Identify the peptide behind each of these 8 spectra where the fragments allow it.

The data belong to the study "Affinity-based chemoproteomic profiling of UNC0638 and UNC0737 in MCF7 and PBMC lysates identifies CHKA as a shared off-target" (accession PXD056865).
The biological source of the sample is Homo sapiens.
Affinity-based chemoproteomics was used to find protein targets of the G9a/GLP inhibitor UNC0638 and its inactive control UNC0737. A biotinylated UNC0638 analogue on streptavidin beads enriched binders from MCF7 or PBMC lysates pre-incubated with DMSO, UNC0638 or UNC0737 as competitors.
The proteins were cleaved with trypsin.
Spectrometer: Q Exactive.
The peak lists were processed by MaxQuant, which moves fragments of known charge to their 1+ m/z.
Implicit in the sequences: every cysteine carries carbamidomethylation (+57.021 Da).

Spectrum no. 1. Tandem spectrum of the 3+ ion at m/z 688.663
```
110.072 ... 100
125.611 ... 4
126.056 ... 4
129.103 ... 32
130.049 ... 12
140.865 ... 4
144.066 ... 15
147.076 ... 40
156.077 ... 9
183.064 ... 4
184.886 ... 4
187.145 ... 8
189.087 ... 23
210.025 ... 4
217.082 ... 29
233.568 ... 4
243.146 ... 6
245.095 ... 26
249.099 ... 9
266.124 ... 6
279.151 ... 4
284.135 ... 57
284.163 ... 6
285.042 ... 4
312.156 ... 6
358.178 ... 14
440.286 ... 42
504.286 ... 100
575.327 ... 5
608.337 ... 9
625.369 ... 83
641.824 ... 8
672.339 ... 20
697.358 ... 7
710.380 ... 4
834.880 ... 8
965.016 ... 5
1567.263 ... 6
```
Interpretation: DTLNKDHGNDKESNVLHQ 0.60 or something else 0.40
Peaks accounted for: imm(H) = 110.072 | y2 = 284.135 | y1 = 147.076 | b2 = 217.082 | a2 = 189.087 | y1-NH3 = 130.049 | y6 = 697.358 | b3-H2O = 312.156 | y2-H2O = 266.124

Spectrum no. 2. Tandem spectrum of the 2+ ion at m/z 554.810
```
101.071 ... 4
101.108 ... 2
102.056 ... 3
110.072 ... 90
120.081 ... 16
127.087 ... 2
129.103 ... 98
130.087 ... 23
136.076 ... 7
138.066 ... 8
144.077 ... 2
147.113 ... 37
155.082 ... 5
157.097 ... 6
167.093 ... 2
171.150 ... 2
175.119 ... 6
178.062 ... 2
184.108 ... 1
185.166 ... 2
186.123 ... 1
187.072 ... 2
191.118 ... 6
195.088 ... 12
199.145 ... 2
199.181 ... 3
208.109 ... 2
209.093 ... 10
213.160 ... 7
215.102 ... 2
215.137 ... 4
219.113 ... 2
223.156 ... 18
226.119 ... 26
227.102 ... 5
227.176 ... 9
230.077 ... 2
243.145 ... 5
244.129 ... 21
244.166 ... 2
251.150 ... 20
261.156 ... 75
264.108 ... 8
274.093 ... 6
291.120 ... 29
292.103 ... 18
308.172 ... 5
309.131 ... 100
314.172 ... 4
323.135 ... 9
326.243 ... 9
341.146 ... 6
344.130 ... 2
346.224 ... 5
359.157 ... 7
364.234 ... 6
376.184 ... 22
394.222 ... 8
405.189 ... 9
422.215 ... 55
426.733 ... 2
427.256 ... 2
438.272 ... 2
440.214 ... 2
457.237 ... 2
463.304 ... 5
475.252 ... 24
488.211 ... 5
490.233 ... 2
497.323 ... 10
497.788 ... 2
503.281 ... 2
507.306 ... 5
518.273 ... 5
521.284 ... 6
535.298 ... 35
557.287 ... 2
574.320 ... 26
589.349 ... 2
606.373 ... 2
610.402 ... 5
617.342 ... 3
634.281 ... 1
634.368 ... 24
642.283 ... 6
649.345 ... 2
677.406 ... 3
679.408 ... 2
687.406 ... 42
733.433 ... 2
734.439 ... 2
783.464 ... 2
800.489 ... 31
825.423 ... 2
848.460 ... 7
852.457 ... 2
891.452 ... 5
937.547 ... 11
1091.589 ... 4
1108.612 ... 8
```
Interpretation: NGHIIVVDNK 0.99
Peaks accounted for: b3 = 309.131 | y1-H2O = 129.103 | imm(H) = 110.072 | y2 = 261.156 | b4 = 422.215 | y6 = 687.406 | y1 = 147.113 | b5 = 535.298 | y7 = 800.489 | b3-H2O = 291.120 | y5 = 574.320 | y4 = 475.252 | b6 = 634.368 | y1-NH3 = 130.087 | y3 = 376.184 | y2-NH3 = 244.129 | internal HI = 251.150 | internal HI-CO = 223.156 | b3-NH3 = 292.103 | internal GH = 195.088 | y8 = 937.547 | b4-NH3 = 405.189 | internal IIV = 326.243 | internal II = 227.176 | parent = 1108.612 | a4 = 394.222 | y3-NH3 = 359.157 | internal IV = 213.160 | b8 = 848.460 | internal HII = 364.234 | internal GHI = 308.172 | a5 = 507.306 | b5-NH3 = 518.273 | y2-H2O = 243.145 | internal HIIV = 463.304 | internal VVD = 314.172 | b6-NH3 = 617.342 | internal II-CO = 199.181 | internal GH-CO = 167.093 | internal VV-CO = 171.150 | internal VD = 215.102 | imm(K) = 101.108 | a6 = 606.373 | internal VV = 199.145 | internal DN = 230.077 | y9²⁺ = 497.788 | internal IV-CO = 185.166 | a2 = 144.077 | y4-H2O = 457.237 | y7-NH3 = 783.464 | internal IVVD = 427.256 | b7 = 733.433

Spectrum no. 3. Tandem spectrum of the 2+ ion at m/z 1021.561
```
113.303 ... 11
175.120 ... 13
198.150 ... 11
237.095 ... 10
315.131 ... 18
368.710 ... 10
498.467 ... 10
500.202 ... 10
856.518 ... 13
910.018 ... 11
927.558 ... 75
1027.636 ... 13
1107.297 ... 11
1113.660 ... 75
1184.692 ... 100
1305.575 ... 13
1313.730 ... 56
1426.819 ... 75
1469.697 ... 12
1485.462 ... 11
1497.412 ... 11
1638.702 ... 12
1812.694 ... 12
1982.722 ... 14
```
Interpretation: TTAENVLEASVAEINVLIR 0.90
Peaks accounted for: y11 = 1184.692 | y13 = 1426.819 | y8 = 927.558 | y10 = 1113.660 | y12 = 1313.730 | internal AEN = 315.131 | y7 = 856.518 | y1 = 175.120 | b5-NH3 = 500.202

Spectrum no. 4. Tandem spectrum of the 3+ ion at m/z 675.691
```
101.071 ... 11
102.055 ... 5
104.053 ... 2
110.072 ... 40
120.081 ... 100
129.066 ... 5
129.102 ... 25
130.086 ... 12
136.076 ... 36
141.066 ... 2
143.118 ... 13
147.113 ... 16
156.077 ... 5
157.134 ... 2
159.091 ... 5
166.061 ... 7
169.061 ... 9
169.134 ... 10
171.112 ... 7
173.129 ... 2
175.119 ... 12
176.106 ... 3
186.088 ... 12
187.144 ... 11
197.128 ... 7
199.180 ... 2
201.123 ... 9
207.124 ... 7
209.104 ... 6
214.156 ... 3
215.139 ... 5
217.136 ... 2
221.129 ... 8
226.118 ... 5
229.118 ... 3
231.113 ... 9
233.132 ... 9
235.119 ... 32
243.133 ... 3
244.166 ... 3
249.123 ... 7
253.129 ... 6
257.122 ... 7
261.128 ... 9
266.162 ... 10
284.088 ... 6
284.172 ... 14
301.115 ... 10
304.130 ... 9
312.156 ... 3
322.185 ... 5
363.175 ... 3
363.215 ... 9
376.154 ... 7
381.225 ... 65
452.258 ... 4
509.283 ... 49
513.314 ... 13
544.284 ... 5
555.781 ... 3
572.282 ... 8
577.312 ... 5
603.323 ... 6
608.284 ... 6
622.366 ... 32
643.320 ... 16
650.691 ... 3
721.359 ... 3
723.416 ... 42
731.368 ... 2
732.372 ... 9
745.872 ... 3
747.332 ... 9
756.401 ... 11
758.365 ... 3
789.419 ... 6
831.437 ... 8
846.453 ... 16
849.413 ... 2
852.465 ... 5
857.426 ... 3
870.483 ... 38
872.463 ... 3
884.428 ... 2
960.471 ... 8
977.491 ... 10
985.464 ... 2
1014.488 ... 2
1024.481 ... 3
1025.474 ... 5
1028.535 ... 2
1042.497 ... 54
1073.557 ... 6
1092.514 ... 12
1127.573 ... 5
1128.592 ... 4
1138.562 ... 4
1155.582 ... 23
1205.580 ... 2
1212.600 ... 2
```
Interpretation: GTYIHALDNGLFTLGAPHK 0.99
Peaks accounted for: imm(F) = 120.081 | y3 = 381.225 | b10 = 1042.497 | y5 = 509.283 | y7 = 723.416 | imm(H) = 110.072 | y8 = 870.483 | imm(Y) = 136.076 | internal PH = 235.119 | y6 = 622.366 | y1-H2O = 129.102 | b11 = 1155.582 | y1 = 147.113 | b6 = 643.320 | y2 = 284.172 | internal GL-CO = 143.118 | y1-NH3 = 130.086 | internal TL-CO = 187.144 | internal GA-CO = 101.071 | b7 = 756.401 | y2-H2O = 266.162 | y3-H2O = 363.215 | internal FT-H2O = 231.113 | internal LD-CO = 201.123 | b3-H2O = 304.130 | internal FT-CO = 221.129 | b5 = 572.282 | internal GL = 171.112 | internal FT = 249.123 | internal PH-CO = 207.124 | internal TL-H2O = 197.128 | internal HA = 209.104 | internal GAP = 226.118 | a5 = 544.284 | internal IHA = 322.185 | y16²⁺ = 852.465 | internal GA = 129.066 | b10-NH3 = 1025.474 | internal TL = 215.139 | b11-NH3 = 1138.562 | y4 = 452.258 | b10-H2O = 1024.481 | internal LD = 229.118 | internal GAPH = 363.175 | b9 = 985.464 | b2-H2O = 141.066

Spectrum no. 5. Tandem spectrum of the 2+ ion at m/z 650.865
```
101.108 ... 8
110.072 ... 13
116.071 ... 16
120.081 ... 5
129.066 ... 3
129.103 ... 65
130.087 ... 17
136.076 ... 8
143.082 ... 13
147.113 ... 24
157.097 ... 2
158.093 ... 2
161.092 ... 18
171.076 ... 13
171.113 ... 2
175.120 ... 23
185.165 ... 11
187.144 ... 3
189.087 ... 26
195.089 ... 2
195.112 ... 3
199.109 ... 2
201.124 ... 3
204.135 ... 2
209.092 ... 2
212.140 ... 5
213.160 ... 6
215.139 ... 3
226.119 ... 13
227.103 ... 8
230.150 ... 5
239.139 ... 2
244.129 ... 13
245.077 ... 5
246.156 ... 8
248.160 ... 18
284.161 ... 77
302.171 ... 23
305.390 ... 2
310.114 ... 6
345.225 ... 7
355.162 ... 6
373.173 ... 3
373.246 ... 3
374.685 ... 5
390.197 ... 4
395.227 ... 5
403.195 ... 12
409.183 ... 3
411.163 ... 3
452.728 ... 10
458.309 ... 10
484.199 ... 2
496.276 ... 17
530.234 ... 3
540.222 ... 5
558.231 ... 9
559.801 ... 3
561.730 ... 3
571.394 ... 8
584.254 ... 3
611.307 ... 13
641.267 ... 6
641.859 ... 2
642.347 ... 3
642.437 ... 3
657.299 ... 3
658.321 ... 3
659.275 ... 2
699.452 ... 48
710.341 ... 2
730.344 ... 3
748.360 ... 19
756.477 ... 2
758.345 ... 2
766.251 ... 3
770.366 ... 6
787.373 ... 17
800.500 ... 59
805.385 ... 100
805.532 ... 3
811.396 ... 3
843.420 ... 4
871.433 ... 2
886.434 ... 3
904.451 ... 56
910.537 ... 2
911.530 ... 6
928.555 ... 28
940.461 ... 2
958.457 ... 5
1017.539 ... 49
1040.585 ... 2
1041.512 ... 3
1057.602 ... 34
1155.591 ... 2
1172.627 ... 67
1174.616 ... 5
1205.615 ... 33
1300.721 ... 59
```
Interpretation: KDEQTGAIIVAR 0.99
Peaks accounted for: y11 = 1172.627 | parent = 1300.721 | y8 = 800.500 | y7 = 699.452 | y10 = 1057.602 | y9 = 928.555 | y1 = 175.120 | b2-H2O = 226.119 | b2 = 244.129 | y4 = 458.309 | a1 = 101.108 | y5 = 571.394 | y2 = 246.156 | b2-NH3 = 227.103 | y3 = 345.225 | b3-H2O = 355.162 | y9-NH3 = 911.530 | b8 = 843.420 | b3 = 373.173 | y6 = 642.437 | parent-NH3²⁺ = 642.347 | b7 = 730.344 | y11-NH3 = 1155.591 | y1-NH3 = 158.093 | parent-H2O²⁺ = 641.859 | b4-NH3 = 484.199

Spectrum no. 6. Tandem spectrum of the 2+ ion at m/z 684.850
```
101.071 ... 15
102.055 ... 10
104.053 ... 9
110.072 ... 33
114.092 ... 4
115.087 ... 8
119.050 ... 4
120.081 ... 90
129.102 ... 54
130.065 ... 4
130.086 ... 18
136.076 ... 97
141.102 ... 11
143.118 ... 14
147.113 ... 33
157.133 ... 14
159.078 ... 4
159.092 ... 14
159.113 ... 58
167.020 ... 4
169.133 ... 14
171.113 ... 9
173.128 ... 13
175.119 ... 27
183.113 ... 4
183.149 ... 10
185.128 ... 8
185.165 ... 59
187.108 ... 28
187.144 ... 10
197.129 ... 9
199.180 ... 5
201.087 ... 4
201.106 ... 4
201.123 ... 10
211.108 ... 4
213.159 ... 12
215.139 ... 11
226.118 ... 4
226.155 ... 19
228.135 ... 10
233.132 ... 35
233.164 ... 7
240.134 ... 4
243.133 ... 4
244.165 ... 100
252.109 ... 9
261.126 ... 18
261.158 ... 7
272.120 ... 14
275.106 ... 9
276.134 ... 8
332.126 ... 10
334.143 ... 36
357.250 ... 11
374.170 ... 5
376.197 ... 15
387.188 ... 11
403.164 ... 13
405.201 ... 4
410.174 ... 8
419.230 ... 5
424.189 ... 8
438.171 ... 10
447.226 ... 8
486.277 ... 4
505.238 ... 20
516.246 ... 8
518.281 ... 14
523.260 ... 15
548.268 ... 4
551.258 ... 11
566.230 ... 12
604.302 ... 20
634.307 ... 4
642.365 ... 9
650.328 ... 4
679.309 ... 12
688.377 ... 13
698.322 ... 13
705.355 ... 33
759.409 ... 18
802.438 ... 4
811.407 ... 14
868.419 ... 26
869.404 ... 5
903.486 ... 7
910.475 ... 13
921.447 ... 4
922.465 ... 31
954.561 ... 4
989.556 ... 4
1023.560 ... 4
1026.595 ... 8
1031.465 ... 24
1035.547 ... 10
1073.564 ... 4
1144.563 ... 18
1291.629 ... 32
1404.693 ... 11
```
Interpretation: SVM(ox)LYAAEMIPK 0.99
Peaks accounted for: y2 = 244.165 | imm(Y) = 136.076 | a2 = 159.113 | y1-H2O = 129.102 | b3 = 334.143 | y1 = 147.113 | y8 = 922.465 | b2 = 187.108 | y2-H2O = 226.155 | y7 = 759.409 | y1-NH3 = 130.086 | internal VM(ox)LY = 523.260 | y9²⁺ = 518.281 | internal AAEM = 403.164 | y3 = 357.250 | y9 = 1035.547 | imm(E) = 102.055 | internal AEM = 332.126 | imm(M) = 104.053 | b4 = 447.226 | internal M(ox)LY = 424.189 | a4 = 419.230

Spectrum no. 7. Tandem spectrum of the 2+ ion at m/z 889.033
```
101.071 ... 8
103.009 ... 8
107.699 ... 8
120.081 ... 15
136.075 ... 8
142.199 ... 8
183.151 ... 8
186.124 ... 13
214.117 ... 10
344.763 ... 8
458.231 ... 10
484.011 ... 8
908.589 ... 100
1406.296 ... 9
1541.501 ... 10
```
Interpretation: NVTDLLNVPPLLISIR 0.60 or something else 0.40
Peaks accounted for: y8 = 908.589 | a2 = 186.124 | b2 = 214.117

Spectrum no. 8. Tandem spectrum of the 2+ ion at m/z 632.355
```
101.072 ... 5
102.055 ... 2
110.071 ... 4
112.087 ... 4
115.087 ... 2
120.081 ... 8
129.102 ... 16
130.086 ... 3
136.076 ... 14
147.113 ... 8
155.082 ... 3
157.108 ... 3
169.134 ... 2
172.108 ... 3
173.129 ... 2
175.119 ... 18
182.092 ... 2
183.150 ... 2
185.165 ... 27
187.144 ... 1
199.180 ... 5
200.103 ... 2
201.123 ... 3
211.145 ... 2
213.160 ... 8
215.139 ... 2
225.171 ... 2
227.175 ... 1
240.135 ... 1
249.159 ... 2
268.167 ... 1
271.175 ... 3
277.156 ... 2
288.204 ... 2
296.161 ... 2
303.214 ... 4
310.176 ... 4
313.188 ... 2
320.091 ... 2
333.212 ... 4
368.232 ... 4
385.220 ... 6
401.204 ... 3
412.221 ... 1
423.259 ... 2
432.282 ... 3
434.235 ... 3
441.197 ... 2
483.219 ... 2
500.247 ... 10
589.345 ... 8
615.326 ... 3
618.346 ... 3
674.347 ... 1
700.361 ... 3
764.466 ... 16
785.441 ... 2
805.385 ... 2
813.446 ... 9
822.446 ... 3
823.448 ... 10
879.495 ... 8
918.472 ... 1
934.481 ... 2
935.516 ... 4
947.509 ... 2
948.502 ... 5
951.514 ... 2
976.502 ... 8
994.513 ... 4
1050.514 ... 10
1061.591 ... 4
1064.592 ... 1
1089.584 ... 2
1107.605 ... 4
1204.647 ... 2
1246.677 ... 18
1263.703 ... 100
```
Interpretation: RLDDSLLYLR 0.99
Peaks accounted for: parent = 1263.703 | y1 = 175.119 | y6 = 764.466 | imm(Y) = 136.076 | b4 = 500.247 | b7 = 813.446 | y7 = 879.495 | b8 = 976.502 | b3 = 385.220 | y9 = 1107.605 | y8 = 994.513 | imm(R-NH3) = 112.087 | b6 = 700.361 | y2-NH3 = 271.175 | y3-NH3 = 434.235 | y1-H2O = 157.108 | b4-NH3 = 483.219 | y2 = 288.204 | b9 = 1089.584